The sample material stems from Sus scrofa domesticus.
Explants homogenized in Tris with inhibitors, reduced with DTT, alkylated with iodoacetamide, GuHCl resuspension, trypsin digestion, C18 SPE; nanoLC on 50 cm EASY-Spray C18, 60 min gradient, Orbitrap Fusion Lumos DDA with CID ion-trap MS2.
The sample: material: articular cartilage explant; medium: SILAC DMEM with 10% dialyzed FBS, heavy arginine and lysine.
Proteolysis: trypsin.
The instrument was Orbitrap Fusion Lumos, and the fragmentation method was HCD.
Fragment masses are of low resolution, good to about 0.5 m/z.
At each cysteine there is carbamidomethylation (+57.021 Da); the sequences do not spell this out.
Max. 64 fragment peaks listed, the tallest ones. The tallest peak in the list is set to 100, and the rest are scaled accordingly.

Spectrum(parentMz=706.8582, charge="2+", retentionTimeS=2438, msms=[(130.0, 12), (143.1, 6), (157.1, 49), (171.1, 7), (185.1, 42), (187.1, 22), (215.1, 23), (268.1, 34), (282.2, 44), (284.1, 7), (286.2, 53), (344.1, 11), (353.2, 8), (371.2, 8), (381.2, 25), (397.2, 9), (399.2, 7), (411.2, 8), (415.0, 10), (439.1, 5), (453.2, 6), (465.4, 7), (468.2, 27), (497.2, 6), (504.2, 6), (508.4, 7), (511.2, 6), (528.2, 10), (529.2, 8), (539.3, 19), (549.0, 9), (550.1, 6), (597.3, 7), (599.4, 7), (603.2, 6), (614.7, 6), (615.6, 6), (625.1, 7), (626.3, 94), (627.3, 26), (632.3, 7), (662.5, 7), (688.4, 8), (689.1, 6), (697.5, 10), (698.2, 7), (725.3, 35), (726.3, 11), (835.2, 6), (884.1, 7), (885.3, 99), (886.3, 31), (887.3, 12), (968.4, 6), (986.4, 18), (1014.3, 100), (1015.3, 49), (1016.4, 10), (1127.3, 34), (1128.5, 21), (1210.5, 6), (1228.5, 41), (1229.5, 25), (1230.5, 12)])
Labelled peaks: 282.2: y2 +PR[+10.0083]; 411.2: y3 +E; 468.2: y4 +G; 539.3: y5 +A; 626.3: y6 +S; 725.3: y7 +V; 885.3: y8 +C; 1014.3: y9 +E; 1127.3: y10 +L; 1228.5: y11 +T; 286.2: b3 +AIT; 399.2: b4 +L; 528.2: b5 +E; 688.4: b6 +C; 268.1: b3-H2O; 381.2: b4-H2O; 157.1: a2; 371.2: a4; 185.1: y1 or b2; 627.3: y6 M+1; 726.3: y7 M+1; 886.3: y8 M+1; 1015.3: y9 M+1; 1128.5: y10 M+1; 1229.5: y11 M+1
Rank 1: AITLECVSAGEPR[+10.0083]
Estimated confidence: confident
Modified residues: a heavy SILAC label on R13
Chemical formula: C52[13C]6H99N13[15N]4O21S
Intensity explained: 73%
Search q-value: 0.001
Order not shown by the fragments: A1-I2, P12-R13